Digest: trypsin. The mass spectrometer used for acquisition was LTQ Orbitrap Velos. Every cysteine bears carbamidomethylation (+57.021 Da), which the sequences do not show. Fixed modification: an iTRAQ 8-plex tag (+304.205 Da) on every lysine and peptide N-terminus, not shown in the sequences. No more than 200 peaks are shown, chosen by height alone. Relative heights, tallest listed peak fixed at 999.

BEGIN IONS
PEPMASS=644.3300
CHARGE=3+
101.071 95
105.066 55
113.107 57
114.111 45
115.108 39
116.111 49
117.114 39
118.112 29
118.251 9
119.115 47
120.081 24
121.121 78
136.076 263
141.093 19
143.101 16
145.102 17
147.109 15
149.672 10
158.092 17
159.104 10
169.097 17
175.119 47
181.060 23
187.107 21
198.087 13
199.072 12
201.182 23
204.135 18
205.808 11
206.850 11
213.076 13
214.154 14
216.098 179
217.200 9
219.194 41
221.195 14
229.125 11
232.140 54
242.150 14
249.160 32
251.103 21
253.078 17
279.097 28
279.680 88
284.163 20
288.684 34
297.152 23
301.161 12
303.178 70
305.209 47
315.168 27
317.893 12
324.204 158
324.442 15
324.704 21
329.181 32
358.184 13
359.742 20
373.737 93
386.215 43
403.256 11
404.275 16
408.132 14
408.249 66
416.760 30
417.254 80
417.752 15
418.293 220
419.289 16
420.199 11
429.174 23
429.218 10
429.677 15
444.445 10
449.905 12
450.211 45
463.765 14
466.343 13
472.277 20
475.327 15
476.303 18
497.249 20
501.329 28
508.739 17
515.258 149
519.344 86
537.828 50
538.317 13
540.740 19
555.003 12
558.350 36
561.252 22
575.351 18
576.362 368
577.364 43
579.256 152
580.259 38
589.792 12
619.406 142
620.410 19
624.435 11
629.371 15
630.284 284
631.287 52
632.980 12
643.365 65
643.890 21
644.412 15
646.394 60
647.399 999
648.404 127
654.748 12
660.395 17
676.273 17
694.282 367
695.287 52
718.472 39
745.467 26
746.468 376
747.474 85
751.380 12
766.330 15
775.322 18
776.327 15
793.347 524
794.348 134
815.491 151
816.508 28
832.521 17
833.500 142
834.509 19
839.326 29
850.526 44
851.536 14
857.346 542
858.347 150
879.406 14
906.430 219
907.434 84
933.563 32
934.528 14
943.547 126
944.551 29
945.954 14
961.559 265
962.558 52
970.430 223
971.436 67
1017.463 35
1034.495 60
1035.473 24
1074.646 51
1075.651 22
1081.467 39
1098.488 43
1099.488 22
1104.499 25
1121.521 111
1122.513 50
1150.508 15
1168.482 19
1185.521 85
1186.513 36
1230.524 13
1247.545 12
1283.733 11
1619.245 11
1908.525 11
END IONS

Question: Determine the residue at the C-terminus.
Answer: R, that is, arginine.

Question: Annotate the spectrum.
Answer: 175.12 y1 +R, 232.14 y2 +G, 303.18 y3 +A, 450.21 y4 +M[Oxidation], 579.26 y5 +E, 694.28 y6 +D, 857.35 y7 +Y, 429.17 y7^2, 970.43 y8 +L, 1098.49 y9 +Q, 1185.52 y10 +S, 418.29 b1 +L, 519.34 b2 +T, 576.36 b3 +G, 647.40 b4 +A, 746.47 b5 +V, 833.50 b6 +S, 961.56 b7 +Q, 1074.65 b8 +L, 158.09 y1-NH3, 386.22 y4-CH4SO, 515.26 y5-CH4SO, 630.28 y6-CH4SO, 676.27 y6-H2O, 793.35 y7-CH4SO, 839.33 y7-H2O, 906.43 y8-CH4SO, 1034.50 y9-CH4SO, 1081.47 y9-NH3, 540.74 y9-H2O^2, 1121.52 y10-CH4SO, 1168.48 y10-NH3, 501.33 b2-H2O, 558.35 b3-H2O, 815.49 b6-H2O, 943.55 b7-H2O, 619.41 a4, 718.47 a5, 933.56 a7, 169.10 VS-H2O internal, 187.11 VS internal, 198.09 SQ-H2O internal, 214.15 QL-CO internal, 216.10 SQ internal, 242.15 QL internal, 251.10 YD-CO internal, 279.10 YD internal, 315.17 VSQ internal, 329.18 SQL internal, 101.07 immonium Q, 136.08 immonium Y, 113.11 tag reporter, 114.11 tag reporter, 115.11 tag reporter, 116.11 tag reporter, 117.11 tag reporter, 118.11 tag reporter, 119.12 tag reporter, 121.12 tag reporter, 429.68 y7^2 iso1, 577.36 b3 iso1, 580.26 y5 iso1, 620.41 a4 iso1, 631.29 y6-CH4SO iso1, 648.40 b4 iso1, 695.29 y6 iso1, 747.47 b5 iso1, 794.35 y7-CH4SO iso1, 834.51 b6 iso1, 858.35 y7 iso1, 907.43 y8-CH4SO iso1, 944.55 b7-H2O iso1, 962.56 b7 iso1, 971.44 y8 iso1, 1075.65 b8 iso1, 1099.49 y9 iso1

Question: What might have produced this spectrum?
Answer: LTGAVSQLYDEM[Oxidation]AGR
Posterior probability: 99%

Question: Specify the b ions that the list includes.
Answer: b1, b2, b3, b4, b5, b6, b7 and b8.